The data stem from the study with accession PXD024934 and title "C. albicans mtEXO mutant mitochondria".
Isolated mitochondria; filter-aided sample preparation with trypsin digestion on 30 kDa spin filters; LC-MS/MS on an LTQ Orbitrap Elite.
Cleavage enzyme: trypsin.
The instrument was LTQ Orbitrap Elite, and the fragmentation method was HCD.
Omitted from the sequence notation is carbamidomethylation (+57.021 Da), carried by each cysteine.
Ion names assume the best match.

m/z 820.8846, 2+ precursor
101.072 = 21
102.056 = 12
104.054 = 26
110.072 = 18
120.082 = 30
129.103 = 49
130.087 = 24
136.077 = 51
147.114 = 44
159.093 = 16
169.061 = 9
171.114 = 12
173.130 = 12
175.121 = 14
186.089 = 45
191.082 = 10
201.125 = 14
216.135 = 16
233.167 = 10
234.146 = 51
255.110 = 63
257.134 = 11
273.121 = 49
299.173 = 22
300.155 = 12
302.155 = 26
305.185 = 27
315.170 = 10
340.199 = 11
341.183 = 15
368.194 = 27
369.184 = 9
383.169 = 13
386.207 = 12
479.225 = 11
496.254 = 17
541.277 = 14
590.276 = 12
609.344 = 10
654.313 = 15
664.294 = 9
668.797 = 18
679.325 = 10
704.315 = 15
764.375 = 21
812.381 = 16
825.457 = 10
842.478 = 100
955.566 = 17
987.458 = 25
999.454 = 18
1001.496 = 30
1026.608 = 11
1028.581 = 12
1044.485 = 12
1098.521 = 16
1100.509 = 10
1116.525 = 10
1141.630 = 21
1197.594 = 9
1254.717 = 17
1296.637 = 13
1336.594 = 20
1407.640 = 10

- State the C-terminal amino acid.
  It is lysine (K).

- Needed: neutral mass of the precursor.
  Using (m/z − 1.00728) × 2, the mass is 1639.755 Da.

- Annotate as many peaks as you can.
  147.114 y1 | 234.146 y2 | 305.185 y3 | 654.313 y6 | 1100.509 y10 | 679.325 y12++ | 541.277 b5 | 987.458 b9 | 1044.485 b10 | 1336.594 b12 | 668.797 b12++ | 1407.640 b13 | 704.315 b13++ | 129.103 y1-H2O | 130.087 y1-NH3 | 216.135 y2-H2O | 812.381 prec-NH3++ | 102.056 immonium E | 136.077 immonium Y

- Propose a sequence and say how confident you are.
  PGETRPAYDGYEASK
How sure: firm, 99%

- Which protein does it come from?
  Lipid-binding protein (LSP1, Q59KV8), residues 234 to 248; number of other genes with the same peptide: 1.